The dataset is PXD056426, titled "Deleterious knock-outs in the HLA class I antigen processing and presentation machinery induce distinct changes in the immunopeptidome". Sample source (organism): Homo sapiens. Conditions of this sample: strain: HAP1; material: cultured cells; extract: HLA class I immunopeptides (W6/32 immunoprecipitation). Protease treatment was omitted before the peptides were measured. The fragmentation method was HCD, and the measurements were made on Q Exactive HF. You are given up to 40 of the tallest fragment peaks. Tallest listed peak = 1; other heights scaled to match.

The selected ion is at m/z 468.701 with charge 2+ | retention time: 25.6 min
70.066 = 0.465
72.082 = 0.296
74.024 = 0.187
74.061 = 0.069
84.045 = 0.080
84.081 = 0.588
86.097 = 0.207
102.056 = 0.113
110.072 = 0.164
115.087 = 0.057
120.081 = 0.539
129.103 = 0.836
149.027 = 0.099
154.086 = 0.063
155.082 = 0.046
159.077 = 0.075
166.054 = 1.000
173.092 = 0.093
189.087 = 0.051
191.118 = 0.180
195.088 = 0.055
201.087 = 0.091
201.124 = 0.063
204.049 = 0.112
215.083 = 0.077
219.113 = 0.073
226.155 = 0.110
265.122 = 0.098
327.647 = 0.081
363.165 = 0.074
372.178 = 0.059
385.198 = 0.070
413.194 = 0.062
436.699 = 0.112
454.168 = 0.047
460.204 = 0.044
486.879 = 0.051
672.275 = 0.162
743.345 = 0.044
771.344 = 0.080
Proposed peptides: {"FAGHSGDVM(ox)": "very high"}
Molecular formula: C39H57N11O14S
Share of listed intensity explained: 46%
Bonds covered: 4 of 8
Protein: Guanine nucleotide-binding protein G(I)/G(S)/G(T) subunit beta-2 (GNB2, P62879)
Protein positions: 180-188
Peaks accounted for: y(1) 166.054; imm(F) 120.081; imm(V) 72.082; a(2) 191.118; imm(H) 110.072; b(7) 672.275; y(1)-64 102.056; precursor-64^2 436.699; y(2) 265.122; b(8) 771.344; b(2) 219.113; a(4) 385.198; y(2)-64 201.124; b(4) 413.194; a(8) 743.345; y(5)-64 460.204